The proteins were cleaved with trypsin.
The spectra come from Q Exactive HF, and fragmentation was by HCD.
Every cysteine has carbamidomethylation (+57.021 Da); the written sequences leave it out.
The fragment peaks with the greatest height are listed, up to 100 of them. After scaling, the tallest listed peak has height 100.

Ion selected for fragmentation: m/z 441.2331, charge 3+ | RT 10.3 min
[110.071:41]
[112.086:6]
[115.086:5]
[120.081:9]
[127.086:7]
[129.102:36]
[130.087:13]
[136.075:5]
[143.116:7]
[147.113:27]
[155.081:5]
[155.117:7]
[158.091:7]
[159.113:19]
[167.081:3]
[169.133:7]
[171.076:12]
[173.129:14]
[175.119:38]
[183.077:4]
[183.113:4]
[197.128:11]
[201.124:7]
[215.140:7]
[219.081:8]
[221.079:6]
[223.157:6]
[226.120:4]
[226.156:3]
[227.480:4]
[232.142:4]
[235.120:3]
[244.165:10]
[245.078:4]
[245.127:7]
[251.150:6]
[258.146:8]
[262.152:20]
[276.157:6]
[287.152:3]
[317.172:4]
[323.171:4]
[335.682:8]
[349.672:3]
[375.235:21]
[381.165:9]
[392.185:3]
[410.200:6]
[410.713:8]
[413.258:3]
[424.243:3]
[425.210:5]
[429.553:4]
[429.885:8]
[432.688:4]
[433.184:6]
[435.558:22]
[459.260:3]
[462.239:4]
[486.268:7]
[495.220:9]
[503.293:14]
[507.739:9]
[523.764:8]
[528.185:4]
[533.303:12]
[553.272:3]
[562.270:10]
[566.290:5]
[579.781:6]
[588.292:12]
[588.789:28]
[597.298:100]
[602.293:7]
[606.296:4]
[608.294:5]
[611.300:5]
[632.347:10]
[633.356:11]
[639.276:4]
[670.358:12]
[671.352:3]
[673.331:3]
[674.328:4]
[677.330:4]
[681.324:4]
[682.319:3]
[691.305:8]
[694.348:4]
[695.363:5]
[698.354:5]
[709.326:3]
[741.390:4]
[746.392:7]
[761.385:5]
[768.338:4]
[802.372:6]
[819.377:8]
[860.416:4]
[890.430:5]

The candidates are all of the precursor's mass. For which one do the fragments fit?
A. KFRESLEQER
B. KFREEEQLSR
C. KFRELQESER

B (KFREEEQLSR). The counts of b and y ions that match are 5 for A, 10 for B and 5 for C.

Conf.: 99%
Annotated peaks: 175.119 y(1) | 262.152 y(2) | 375.235 y(3) | 503.293 y(4) | 632.347 y(5) | 761.385 y(6) | 890.430 y(7) | 523.764 y(8)^2 | 597.298 y(9)^2 | 410.200 b(6)^2 | 158.091 y(1)-NH3 | 245.127 y(2)-NH3 | 486.268 y(4)-NH3 | 588.292 y(9)-H2O^2 | 588.789 y(9)-NH3^2 | 673.331 b(5)-NH3 | 802.372 b(6)-NH3 | 435.558 parent-NH3^3 | 112.086 immonium R-NH3 | 120.081 immonium F